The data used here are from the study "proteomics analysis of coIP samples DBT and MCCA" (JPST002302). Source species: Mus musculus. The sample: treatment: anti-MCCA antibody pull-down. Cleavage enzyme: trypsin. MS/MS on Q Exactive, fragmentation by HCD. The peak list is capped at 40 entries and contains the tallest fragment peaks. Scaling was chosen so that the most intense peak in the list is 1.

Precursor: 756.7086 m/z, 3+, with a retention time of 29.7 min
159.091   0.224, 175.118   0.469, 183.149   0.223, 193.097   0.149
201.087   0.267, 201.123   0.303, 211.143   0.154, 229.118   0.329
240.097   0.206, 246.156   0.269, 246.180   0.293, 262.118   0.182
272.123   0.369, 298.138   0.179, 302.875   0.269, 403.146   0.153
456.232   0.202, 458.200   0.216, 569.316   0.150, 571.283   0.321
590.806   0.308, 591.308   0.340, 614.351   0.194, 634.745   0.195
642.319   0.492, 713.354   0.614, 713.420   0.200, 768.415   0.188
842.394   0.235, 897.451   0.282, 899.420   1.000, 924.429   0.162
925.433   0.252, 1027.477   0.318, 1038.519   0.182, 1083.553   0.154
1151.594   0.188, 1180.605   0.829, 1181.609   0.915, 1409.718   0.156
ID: TKLEAAVAEAEQQGEAALN[Ammonia-loss]DAR
Est. probability: 75%
Could also be: something else (25%)
Peak identities: {"175.12": "y1", "246.16": "y2", "458.20": "y4", "571.28": "y5", "642.32": "y6", "713.35": "y7", "842.39": "y8", "899.42": "y9", "1027.48": "y10", "614.35": "b6", "713.42": "b7", "897.45": "b18-NH3(2+)", "272.12": "int(EAA)"}